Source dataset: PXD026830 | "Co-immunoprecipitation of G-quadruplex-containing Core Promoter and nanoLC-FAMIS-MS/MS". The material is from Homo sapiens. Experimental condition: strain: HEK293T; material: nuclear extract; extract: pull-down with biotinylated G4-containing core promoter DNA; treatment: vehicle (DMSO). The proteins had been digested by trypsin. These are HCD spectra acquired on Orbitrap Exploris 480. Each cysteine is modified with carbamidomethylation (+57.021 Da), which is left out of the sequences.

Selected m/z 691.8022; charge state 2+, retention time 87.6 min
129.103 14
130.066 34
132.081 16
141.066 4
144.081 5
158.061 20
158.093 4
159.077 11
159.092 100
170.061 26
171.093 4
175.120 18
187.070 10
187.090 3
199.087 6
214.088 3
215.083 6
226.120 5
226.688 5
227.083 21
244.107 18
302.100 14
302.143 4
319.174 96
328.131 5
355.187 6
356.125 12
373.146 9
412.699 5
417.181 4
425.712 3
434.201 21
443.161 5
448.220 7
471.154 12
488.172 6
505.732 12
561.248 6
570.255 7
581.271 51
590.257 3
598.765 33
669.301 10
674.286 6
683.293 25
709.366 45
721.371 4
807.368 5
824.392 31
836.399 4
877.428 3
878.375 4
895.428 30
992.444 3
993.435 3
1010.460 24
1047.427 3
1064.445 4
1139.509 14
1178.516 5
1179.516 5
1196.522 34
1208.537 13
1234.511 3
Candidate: WGEDADKFDGSR, very strong
PTMs: none | Matched intensity: 70% | Bonds covered: 10 of 11 | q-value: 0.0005 | Protein: Replication protein A 70 kDa DNA-binding subunit (RPA1, P27694) | Residues: 361-372 | Organism: Homo sapiens
What each peak is: y_1 at 175.120, y_3 at 319.174, y_4 at 434.201, y_5 at 581.271, y_6 at 709.366, y_6++ at 355.187, y_7 at 824.392, y_7++ at 412.699, y_8 at 895.428, y_8++ at 448.220, y_9 at 1010.460, y_9++ at 505.732, y_10 at 1139.509, y_10++ at 570.255, y_11 at 1196.522, y_11++ at 598.765, b_2 at 244.107, b_9 at 1064.445, y_1-NH3 at 158.093, y_3-NH3 at 302.143, y_7-NH3 at 807.368, y_8-H2O at 877.428, y_9-H2O at 992.444, y_9-NH3 at 993.435, y_10-H2O++ at 561.248, y_11-H2O at 1178.516, y_11-NH3++ at 590.257, precursor-NH3++ at 683.293, int(GE-CO) at 159.077, int(GE) at 187.070, int(GED) at 302.100, imm W at 159.092, y_11-H2O isotope at 1179.516